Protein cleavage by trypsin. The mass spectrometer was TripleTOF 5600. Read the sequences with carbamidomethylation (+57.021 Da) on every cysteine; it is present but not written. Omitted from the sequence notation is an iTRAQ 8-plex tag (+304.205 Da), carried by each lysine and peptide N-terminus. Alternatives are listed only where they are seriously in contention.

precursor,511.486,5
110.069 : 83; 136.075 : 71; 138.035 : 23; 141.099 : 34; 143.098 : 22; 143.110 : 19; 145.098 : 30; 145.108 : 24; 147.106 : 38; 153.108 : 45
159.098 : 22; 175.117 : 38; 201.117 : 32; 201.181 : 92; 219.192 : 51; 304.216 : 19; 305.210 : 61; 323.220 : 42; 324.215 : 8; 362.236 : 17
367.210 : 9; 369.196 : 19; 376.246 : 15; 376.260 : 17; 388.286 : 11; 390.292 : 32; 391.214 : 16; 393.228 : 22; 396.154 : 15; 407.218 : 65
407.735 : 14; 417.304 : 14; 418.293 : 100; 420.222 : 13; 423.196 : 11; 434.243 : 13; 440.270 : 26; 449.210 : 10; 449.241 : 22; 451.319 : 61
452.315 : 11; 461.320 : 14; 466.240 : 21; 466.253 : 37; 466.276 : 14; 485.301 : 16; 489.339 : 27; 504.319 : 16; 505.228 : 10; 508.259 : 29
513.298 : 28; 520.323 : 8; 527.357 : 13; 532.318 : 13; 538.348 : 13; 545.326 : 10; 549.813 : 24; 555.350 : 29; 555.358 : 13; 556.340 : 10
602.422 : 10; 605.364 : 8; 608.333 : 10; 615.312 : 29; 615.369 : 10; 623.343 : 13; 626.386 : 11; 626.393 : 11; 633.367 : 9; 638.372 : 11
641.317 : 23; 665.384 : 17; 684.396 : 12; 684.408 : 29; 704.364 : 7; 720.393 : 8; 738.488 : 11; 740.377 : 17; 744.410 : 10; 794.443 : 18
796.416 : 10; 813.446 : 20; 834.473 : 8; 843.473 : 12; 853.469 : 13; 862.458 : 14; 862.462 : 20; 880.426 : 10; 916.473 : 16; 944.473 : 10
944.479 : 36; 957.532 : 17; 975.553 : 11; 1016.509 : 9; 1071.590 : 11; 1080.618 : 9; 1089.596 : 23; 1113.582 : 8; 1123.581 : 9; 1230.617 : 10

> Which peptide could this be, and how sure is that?
1. LHEEMAVDLIEAKPGHR: secure

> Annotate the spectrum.
y1 175.117
y3 369.196
y4 466.253
y6 2+ 485.301
y7 2+ 549.813
b1 418.293
b2 555.358
b3 684.396
b4 813.446
b4 2+ 407.218
b5 944.479
b6 2+ 508.259
b8 2+ 615.312
y7-H2O 1080.618
y13-NH3 2+ 862.462
a2 527.357
immonium H 110.069
whole tag 305.210

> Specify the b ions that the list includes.
b1, b2, b3, b4, b5, b6 and b8.

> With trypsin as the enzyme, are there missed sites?
No site was missed.